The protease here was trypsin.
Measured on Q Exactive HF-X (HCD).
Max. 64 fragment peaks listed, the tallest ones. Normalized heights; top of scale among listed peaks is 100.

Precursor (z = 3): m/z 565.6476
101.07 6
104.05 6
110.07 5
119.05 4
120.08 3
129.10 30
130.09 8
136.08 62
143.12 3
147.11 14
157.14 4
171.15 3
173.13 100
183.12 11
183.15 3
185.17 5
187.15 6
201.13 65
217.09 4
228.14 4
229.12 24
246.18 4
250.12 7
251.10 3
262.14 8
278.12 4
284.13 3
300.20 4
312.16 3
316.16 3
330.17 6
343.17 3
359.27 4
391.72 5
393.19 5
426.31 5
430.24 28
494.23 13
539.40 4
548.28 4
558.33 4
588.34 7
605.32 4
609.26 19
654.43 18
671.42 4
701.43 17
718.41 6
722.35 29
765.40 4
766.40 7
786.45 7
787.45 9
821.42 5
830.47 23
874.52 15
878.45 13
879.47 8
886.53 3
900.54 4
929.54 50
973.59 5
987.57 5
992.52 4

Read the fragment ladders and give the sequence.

For precursor m/z 565.6476 and charge 3+: neutral mass 1693.921 Da.

y series from the C-terminal end, starting value H2O + H+ (19.018):
y1 147.11: +128.09 = K
y2 262.14: +115.03 = D
y3 393.19: +131.05 = M
y4 494.23: +101.04 = T
y5 609.26: +115.03 = D
y6 722.35: +113.09 = L/I
y7 821.42: +99.07 = V
y8 878.45: +57.03 = G
How far from the last y ion to MH+? 816.48 = a gap (residues unknown)

b ladder (N-terminus first), start = proton (1.007):
b(n) 426.31: +425.30 = a gap (residues unknown)
b(n) 539.40: +113.09 = L/I
b(n) 654.43: +115.03 = D
b(n) 874.52: +220.09 = a mass that would fit G + Y
b(n) 973.59: +99.07 = V

Joining the ladders at b 654.43 and y 878.45: 163.06 = Y

Partial sequence: [425.30]LDYGVLDTMDK. L stands for leucine or isoleucine, which have the same mass.

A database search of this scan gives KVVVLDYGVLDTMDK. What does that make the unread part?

425.30 = KVVV (calculated 425.300)
The whole peptide comes to 1693.896 Da, against 1693.921 measured.

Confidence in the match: near certain
Matched peaks: Imm-M 104.05, y1-H2O 129.10, y1-NH3 130.09, Imm-Y 136.08, y1 147.11, y2 262.14, internal LDT-H2O 312.16, internal LDT 330.17, y3 393.19, b4 426.31, y4 494.23, b5 539.40, y5 609.26, b6 654.43, y6 722.35, b14-NH3++ 766.40, y7 821.42, b8 874.52, y8 878.45, b9 973.59